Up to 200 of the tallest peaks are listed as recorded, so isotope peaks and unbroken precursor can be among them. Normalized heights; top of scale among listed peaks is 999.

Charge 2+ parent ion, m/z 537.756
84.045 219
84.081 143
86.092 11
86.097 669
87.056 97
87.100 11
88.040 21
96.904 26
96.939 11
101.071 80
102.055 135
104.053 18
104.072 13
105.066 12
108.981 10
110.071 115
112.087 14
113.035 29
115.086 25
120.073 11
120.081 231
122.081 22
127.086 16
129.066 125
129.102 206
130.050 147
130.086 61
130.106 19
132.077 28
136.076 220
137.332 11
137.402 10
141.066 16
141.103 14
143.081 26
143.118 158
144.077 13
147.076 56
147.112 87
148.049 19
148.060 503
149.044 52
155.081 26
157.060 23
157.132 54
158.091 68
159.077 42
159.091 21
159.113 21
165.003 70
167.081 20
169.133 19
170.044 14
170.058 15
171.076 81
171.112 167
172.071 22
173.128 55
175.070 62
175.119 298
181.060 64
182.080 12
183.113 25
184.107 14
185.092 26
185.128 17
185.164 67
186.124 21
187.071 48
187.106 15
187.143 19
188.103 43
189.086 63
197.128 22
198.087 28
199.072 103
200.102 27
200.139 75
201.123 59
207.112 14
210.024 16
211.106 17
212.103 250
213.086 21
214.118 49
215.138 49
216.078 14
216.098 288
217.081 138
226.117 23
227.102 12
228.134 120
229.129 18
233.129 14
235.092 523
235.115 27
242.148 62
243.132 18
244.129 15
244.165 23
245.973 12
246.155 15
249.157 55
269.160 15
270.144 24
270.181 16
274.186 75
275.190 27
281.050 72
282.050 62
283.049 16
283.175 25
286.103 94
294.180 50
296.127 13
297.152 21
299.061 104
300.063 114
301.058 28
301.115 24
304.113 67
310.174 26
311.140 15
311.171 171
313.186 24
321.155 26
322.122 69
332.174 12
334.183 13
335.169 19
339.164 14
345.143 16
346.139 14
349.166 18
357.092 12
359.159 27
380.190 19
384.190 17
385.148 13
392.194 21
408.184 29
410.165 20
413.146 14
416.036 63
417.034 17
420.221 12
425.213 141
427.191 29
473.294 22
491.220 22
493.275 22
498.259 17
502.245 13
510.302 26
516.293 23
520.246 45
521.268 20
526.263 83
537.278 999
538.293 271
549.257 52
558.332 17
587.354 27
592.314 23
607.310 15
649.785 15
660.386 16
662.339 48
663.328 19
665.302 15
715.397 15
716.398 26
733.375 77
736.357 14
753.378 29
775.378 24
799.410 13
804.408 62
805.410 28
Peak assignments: 148.060 -> y1, 235.092 -> y2, 322.122 -> y3, 549.257 -> y5, 216.098 -> b2, 427.191 -> b4, 526.263 -> b5, 753.378 -> b7, 130.050 -> y1-H2O, 217.081 -> y2-H2O, 304.113 -> y3-H2O, 198.087 -> b2-H2O, 199.072 -> b2-NH3, 296.127 -> b3-NH3, 410.165 -> b4-NH3, 736.357 -> b7-NH3, 188.103 -> a2, 311.171 -> internal-PNV, 425.213 -> internal-NPNV, 84.045 -> immonium E-H2O, 86.097 -> immonium L/I, 87.056 -> immonium N, 102.055 -> immonium E, 87.100 -> immonium L/I iso1
Best hit: TNPNVNLSSE
Match confidence: 0.99
Modified residues: none | Elemental formula: C43H71N13O19 | Theoretical neutral mass: 1073.4989 Da | Explained intensity: 32% | Cleavages seen: 6 of 9 | Precursor neutral mass: 1073.497 Da

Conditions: Species: Phormidium sp. OSCR. Conditions of this sample: material: cell pellet; treatment: 13C-bicarbonate (2% 13C); setting: stirred photobioreactor, 16:8 h light:dark. Proteolytic enzyme: trypsin. Instrument used: Q Exactive. Fragmentation used: HCD.